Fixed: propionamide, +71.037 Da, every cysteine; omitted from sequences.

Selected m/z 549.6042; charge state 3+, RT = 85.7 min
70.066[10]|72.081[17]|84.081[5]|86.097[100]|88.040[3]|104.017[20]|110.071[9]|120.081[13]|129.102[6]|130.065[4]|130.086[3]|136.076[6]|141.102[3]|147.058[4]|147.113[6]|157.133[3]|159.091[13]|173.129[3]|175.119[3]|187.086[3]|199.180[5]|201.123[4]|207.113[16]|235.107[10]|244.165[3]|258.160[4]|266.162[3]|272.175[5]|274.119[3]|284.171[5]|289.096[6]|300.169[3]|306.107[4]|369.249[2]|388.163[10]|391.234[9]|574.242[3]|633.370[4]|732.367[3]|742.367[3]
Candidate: CNVWILDGDLYHK
P(correct): 99%
Lower-ranked matches: none in contention
Chemical formula: C75H111N19O21S; Calculated mass: 1645.7923 Da; Explained intensity: 62%; Observed mass: 1645.791 Da; Residues whose order the peaks leave open: C1-N2, I5-D7, G8-Y11
Peak identities: 147.113: y1, 284.171: y2, 732.367: y6, 289.096: b2, 388.163: b3, 574.242: b4, 129.102: y1-H2O, 130.086: y1-NH3, 266.162: y2-H2O, 147.058: a1, 272.175: internal WI-CO, 300.169: internal WI, 72.081: imm V, 84.081: imm K-NH3, 86.097: imm L/I, 88.040: imm D, 110.071: imm H, 136.076: imm Y, 159.091: imm W

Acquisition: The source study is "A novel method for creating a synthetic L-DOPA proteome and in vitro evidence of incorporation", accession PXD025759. The sample analysed here came from Homo sapiens. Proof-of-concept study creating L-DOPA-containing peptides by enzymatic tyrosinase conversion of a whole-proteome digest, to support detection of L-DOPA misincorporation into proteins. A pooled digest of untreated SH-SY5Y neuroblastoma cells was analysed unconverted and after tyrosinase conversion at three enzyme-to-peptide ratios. The proteins had been digested by trypsin. Mass spectrometer: Q Exactive.